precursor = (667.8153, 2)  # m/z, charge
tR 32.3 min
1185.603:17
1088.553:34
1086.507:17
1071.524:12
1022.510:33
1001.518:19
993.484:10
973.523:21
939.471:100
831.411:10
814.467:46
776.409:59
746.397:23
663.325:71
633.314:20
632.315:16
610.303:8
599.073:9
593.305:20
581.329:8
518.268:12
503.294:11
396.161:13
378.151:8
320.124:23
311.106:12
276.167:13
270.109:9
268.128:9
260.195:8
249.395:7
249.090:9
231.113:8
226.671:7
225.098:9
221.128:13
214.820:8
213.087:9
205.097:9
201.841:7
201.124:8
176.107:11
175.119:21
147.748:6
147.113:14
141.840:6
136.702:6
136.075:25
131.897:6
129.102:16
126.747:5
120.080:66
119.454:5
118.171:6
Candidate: FTM[Oxidation]YIC[Carbamidomethyl]NLTR
Confidence in the match: 99%
Modified residues: oxidation on M3 and carbamidomethylation on C6; Elemental formula: C58H91N15O17S2; Theoretical neutral mass: 1333.6159 Da; Error: +0.1 ppm; Explained intensity: 50%; Cleavages seen: 7 of 9; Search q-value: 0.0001; Organism: Flavobacterium johnsoniae; Order taken from the database: F1-T2, N7-L8
Ion assignments: y7 939.471, y5 663.325, Imm-F 120.080, y6 776.409, y8-CH4SO 1022.510, Imm-Y 136.075, y1 175.119, y8 1086.507, y2 276.167, a2 221.128, b3 396.161, M[Oxidation]Y internal 311.106, y4 503.294, TM[Oxidation] internal 249.090, b2-H2O 231.113, b3-H2O 378.151

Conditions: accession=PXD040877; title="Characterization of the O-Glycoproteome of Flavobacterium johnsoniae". Taxon: Flavobacterium johnsoniae UW101. Recorded for this sample: strain: UW101; extract: SDS-PAGE gel bands, trypsin digest. The peptides come from proteins digested with trypsin. Acquisition instrument: Orbitrap Fusion Lumos.